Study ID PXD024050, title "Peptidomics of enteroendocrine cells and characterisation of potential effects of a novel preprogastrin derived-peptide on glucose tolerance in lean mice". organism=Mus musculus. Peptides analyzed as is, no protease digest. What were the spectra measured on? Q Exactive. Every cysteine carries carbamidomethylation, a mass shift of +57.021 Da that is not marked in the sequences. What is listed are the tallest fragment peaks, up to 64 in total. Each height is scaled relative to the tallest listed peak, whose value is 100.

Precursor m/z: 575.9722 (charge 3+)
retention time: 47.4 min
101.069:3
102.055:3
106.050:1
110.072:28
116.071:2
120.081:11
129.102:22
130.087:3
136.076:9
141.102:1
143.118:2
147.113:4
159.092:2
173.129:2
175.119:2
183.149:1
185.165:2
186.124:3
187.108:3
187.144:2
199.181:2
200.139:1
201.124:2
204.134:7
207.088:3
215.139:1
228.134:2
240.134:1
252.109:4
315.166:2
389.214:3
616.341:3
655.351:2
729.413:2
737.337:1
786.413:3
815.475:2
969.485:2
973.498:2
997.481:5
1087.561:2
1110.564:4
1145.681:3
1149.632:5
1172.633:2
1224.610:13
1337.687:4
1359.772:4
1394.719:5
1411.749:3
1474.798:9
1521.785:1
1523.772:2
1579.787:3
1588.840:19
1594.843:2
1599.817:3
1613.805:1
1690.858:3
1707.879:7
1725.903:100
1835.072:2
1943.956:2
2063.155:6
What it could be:
1) HNDVDRFLINLGQGK (confidence 99%)
Modifications: none
Chemical formula: C75H120N24O23
Calculated mass: 1724.8958 Da
Precursor mass error: -0.6 ppm
Backbone bonds with an ion: 12 of 14
Protein match: Galectin-2 (Lgals2, Q9CQW5)
Order not fixed by the main ion series: V4-D5, F7-L8
Annotation:
101.069  imm Q
110.072  imm H
120.081  imm F
129.102  y1-H2O
130.087  y1-NH3
147.113  y1
186.124  y2-H2O
187.108  y2-NH3
204.134  y2
252.109  b2
315.166  y3-NH3
389.214  y4
616.341  y6
729.413  y7
737.337  b6
786.413  y14-NH3^2
969.485  a8
997.481  b8
1110.564  b9
1145.681  y10
1224.610  b10
1337.687  b11
1359.772  y12
1394.719  b12
1474.798  y13
1579.787  b14
1588.840  y14
1725.903  p